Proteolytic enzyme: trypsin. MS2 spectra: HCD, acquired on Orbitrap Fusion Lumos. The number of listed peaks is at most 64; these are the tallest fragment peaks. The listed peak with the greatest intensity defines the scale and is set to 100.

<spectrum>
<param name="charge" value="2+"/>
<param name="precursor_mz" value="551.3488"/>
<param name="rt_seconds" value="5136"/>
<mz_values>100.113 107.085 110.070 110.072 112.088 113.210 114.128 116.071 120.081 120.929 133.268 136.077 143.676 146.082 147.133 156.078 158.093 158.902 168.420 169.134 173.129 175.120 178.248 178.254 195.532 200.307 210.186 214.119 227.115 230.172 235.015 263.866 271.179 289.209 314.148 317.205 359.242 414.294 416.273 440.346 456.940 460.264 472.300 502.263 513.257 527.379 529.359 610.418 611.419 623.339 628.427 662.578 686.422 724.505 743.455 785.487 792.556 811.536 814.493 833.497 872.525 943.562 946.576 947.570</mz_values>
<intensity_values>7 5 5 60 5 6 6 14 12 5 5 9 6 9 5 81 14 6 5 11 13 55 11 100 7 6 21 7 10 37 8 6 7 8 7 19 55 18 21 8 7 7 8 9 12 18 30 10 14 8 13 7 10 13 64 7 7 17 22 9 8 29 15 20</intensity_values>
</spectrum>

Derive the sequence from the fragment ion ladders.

Taking the precursor at m/z 551.3488 with its charge of 2+, we get a neutral mass of 1100.683 Da.

Series: y; read from: C-terminus; start: water plus a proton (19.018):
y1 175.120: +156.102 = R
y3 359.242: +184.122 = a gap that could be A + L/I
y? 686.422: +327.180 = an unresolved gap
y? 785.487: +99.065 = V
Spacing between the final y ion and MH+: 316.20 = S with the terminal +229.16

b ladder, read from the N-terminal end, beginning with a proton (1.007):
b1 317.205: +316.198 = S with the terminal +229.16
b2 416.273: +99.068 = V
b3 529.359: +113.086 = L/I
b4 628.427: +99.068 = V
b5 743.455: +115.028 = a mass that would fit D
b6 814.493: +71.038 = A
The last b ion falls 269.19 short of MH+ minus water, which corresponds to a gap that could be L/I + R

From b 814.493, y 175.120 and the neutral mass: 113.08 = L/I

These steps get as far as (tmt)-SVLV[115.028]ALR, leaving the gaps open. I and L are not distinguished.

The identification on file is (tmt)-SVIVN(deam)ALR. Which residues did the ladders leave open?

115.028 Da is N(deam), whose residues add up to 115.027.
The peptide's calculated mass is 1100.676 Da.

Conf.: confident, 99%
What each peak is: Imm-R-NH3 at 112.09 | y1-NH3 at 158.09 | y1 at 175.12 | tag ion at 230.17 | y2-NH3 at 271.18 | a1 at 289.21 | b1 at 317.21 | y3 at 359.24 | b2 at 416.27 | b3 at 529.36 | b4-H2O at 610.42 | b4 at 628.43 | y6 at 686.42 | b5 at 743.46 | y7 at 785.49 | b6 at 814.49